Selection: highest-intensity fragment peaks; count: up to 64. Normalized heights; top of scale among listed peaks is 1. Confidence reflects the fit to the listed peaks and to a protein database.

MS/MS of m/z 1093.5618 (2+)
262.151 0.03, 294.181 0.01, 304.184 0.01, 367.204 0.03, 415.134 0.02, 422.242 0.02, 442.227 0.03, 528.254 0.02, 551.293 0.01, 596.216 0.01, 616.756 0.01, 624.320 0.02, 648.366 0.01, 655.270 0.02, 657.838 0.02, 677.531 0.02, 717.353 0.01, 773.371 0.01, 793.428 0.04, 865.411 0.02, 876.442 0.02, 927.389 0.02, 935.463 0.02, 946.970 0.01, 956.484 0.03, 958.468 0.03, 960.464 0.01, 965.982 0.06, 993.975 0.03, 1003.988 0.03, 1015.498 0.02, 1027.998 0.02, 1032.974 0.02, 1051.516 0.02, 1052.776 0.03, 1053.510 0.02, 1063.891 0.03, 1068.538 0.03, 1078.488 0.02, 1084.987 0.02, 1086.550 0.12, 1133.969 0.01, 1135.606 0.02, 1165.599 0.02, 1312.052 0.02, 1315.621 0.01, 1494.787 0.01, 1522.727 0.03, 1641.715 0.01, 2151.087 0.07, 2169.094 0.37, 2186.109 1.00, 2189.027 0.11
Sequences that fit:
* QKHTQAVEELTEQLEQFK (90%)
Monoisotopic mass: 2185.1015 Da
Precursor mass error: +3.4 ppm
Intensity explained: 45%
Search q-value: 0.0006
From protein: Myosin-11 (Myh11, O08638)
Order not shown by the fragments: Q1-V7, L10-Q13, F17-K18
Peak identities: 294.181 is y2, 422.242 is y3, 551.293 is y4, 1135.606 is y9, 793.428 is b7, 1051.516 is b9, 1522.727 is b13, 946.970 is b16²⁺, 956.484 is y16-H2O²⁺, 624.320 is b11-H2O²⁺, 2186.109 is parent

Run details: Sample species: Mus musculus. Protease: trypsin. Spectrometer: timsTOF Pro. Peaks come from MaxQuant's processed lists, in which most multiply charged fragments are given as 1+.